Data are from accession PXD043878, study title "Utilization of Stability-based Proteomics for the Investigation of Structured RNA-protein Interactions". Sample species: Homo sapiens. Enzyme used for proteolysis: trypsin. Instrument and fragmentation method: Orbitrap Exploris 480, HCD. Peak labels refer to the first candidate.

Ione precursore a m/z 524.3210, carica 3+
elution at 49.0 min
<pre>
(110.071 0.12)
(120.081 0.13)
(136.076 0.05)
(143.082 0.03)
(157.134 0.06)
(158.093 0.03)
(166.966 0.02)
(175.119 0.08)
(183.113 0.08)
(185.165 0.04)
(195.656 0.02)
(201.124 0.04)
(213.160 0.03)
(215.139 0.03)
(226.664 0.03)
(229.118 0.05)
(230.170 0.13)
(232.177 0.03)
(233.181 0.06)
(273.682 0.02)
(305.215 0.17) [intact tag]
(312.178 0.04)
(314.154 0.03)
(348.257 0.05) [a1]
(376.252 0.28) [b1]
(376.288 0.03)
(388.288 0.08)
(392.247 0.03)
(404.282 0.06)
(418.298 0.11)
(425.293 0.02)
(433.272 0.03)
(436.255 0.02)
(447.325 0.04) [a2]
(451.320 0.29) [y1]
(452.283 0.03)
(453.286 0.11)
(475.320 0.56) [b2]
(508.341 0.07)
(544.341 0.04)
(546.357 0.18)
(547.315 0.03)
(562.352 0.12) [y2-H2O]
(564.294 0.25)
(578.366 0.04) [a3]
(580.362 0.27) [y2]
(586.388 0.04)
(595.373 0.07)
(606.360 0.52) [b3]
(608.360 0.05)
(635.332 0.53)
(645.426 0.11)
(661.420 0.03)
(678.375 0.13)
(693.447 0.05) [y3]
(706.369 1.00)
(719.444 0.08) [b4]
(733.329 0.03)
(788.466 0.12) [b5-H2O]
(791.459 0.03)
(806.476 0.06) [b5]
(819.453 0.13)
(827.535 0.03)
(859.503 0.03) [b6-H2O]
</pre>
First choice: (+304.21)-AVMISAIEK(+304.21) isolated at M+1 (confidence 0.90)
PTMs: a TMTpro tag on the N-terminus and a TMTpro tag on K9
Chemical formula: C58[13C]14H126N12[15N]4O19S
Calculated mass: 1568.9457 Da
Bond coverage: 8 of 8